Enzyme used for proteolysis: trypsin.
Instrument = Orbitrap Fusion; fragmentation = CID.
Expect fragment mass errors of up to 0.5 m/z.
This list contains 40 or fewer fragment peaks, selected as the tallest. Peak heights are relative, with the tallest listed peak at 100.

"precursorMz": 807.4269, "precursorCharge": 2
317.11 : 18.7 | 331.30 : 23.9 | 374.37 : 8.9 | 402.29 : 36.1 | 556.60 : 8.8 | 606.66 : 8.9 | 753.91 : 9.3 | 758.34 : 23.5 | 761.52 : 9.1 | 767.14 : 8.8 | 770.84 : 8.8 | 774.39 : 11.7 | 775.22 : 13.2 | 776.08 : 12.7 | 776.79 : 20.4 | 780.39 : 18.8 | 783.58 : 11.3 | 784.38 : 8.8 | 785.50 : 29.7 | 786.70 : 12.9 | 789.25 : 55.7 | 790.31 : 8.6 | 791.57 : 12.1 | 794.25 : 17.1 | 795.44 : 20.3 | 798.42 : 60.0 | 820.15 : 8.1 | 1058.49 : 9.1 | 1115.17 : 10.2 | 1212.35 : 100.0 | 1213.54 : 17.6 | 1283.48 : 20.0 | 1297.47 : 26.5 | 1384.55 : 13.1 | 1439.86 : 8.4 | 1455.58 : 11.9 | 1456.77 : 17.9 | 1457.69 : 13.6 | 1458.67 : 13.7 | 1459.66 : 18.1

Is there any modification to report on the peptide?
Yes. On the peptide: a TMT 6/10/11-plex tag on the N-terminus.

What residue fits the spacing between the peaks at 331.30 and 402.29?
The observed gap, 70.99, agrees with the residue mass of alanine (A), 71.04.

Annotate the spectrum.
1212.35 y13, 798.42 precursor-H2O^2, 789.25 y8, 402.29 b2, 1297.47 b12, 331.30 b1, 1283.48 y14, 317.11 y3, 1213.54 y13 M+1, 1058.49 y11, 606.66 y13^2, 790.31 y8 M+1, 1439.86 b14

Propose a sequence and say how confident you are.
[+229.1629]-TAPGPATTQAGDAAR
Confidence in the match: 99%

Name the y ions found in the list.
y3, y8, y11, y13 and y14.

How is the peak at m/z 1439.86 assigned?
At m/z 1439.86: b14, corresponding to the first 14 residues (TAPGPATTQAGDAA), charge 1+.

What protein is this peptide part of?
Synaptogyrin-3 (SYNGR3, O43761), residues 133 to 147.

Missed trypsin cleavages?
Zero.